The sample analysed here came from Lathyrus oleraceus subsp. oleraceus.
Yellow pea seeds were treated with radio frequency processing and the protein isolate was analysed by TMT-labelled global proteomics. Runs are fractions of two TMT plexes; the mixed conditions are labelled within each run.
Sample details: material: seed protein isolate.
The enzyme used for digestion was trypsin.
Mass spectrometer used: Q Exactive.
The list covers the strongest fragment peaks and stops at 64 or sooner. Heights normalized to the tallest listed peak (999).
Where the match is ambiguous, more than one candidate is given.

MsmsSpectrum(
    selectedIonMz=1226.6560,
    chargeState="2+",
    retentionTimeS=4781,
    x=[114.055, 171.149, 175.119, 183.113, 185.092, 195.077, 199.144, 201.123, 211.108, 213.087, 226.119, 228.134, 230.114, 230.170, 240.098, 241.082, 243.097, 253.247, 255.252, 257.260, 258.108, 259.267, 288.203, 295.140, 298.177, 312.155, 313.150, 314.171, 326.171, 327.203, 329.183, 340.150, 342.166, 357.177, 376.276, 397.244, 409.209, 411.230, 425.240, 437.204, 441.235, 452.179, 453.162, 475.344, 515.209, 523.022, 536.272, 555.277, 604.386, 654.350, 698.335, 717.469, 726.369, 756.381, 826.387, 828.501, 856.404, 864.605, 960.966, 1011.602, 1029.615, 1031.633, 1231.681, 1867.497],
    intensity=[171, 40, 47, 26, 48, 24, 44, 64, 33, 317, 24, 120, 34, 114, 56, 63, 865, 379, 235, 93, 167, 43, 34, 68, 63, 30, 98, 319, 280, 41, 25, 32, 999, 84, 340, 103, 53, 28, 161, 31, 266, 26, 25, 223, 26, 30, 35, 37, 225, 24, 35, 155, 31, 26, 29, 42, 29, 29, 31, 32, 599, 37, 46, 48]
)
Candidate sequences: {"(ac)-AEVVQEPDIVVSDPSQIEVK(tmt)": "firm"}
PTMs: acetylation on the N-terminus and a TMT 6/10/11-plex tag on K20 | Precursor mass error: +1.1 ppm | Matched intensity: 77% | Organism: Pisum sativum | Measured neutral mass: 2451.297 Da
Marked peaks: 114.055 (b1), 171.149 (int VV-CO), 185.092 (int PS), 199.144 (int VV), 213.087 (int PD), 228.134 (int VQ), 230.114 (int QE-CO), 230.170 (tag ion), 240.098 (int QE-H2O), 243.097 (b2), 258.108 (int QE), 295.140 (int PSQ-H2O), 313.150 (int PSQ), 314.171 (a3), 326.171 (int PDI), 327.203 (int VVQ), 329.183 (int SQI), 342.166 (b3), 357.177 (int VQE), 376.276 (y1), 425.240 (int PDIV), 441.235 (b4), 475.344 (y2), 555.277 (int PSQIE), 604.386 (y3), 654.350 (int PSQIEV), 698.335 (b6), 717.469 (y4), 828.501 (y5-NH3), 1011.602 (y7-H2O), 1029.615 (y7), 1231.681 (y9)